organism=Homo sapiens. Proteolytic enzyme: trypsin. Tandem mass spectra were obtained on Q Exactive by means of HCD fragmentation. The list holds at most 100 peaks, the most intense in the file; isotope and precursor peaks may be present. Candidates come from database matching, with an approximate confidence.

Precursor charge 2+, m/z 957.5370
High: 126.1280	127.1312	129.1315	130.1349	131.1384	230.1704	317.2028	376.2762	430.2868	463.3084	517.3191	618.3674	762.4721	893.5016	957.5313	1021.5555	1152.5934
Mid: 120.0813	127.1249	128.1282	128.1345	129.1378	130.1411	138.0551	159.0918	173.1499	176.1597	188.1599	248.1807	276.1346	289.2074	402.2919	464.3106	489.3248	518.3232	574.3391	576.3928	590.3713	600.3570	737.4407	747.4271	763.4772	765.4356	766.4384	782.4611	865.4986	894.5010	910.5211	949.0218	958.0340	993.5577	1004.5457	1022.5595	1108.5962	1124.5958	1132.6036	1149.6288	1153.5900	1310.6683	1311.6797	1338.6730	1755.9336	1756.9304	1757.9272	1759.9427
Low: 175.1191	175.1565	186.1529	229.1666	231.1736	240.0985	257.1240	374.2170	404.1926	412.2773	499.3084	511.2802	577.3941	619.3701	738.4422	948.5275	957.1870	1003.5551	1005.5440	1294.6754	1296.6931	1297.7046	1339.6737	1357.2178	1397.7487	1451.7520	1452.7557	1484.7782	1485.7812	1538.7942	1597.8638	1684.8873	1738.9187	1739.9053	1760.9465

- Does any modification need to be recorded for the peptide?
  Yes, record a TMT 6/10/11-plex tag on the N-terminus and a TMT 6/10/11-plex tag on K12.

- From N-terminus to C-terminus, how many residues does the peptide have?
  12 amino acid residues.

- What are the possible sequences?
  (tmt)-SLSTFQQMWISK(tmt)
Estimated confidence: probable, 90%
Runners-up: none found

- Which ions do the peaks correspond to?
  120.08 [immonium F], 126.13 [reporter ion], 127.12 [reporter ion], 127.13 [reporter ion], 128.13 [reporter ion], 128.13 [reporter ion], 129.13 [reporter ion], 129.14 [reporter ion], 130.13 [reporter ion], 130.14 [reporter ion], 131.14 [reporter ion], 159.09 [immonium W], 230.17 [tag ion], 231.17 [tag ion M+1], 257.12 [QQ internal], 276.13 [FQ internal], 289.21 [a1], 317.20 [b1], 376.28 [y1], 402.29 [a2], 404.19 [FQQ internal], 412.28 [b2-H2O], 430.29 [b2], 463.31 [y2], 464.31 [y2 M+1], 489.32 [a3], 499.31 [b3-H2O], 517.32 [b3], 518.32 [b3 M+1], 576.39 [y3], 577.39 [y3 M+1], 590.37 [a4], 600.36 [b4-H2O], 618.37 [b4], 619.37 [b4 M+1], 737.44 [a5], 738.44 [a5 M+1], 747.43 [b5-H2O], 762.47 [y4], 763.48 [y4 M+1], 765.44 [b5], 766.44 [b5 M+1], 865.50 [a6], 893.50 [b6], 894.50 [b6 M+1], 948.53 [prec-H2O^2], 949.02 [prec-NH3^2], 957.53 [prec^2], 958.03 [prec^2 M+1], 993.56 [a7], 1004.55 [y6-NH3], 1005.54 [y6-NH3 M+1], 1021.56 [b7], 1022.56 [b7 M+1], 1124.60 [a8], 1132.60 [y7-NH3], 1149.63 [y7], 1152.59 [b8], 1153.59 [b8 M+1], 1296.69 [y8], 1297.70 [y8 M+1], 1338.67 [b9], 1339.67 [b9 M+1], 1397.75 [y9], 1451.75 [b10], 1452.76 [b10 M+1], 1484.78 [y10], 1485.78 [y10 M+1], 1538.79 [b11], 1597.86 [y11]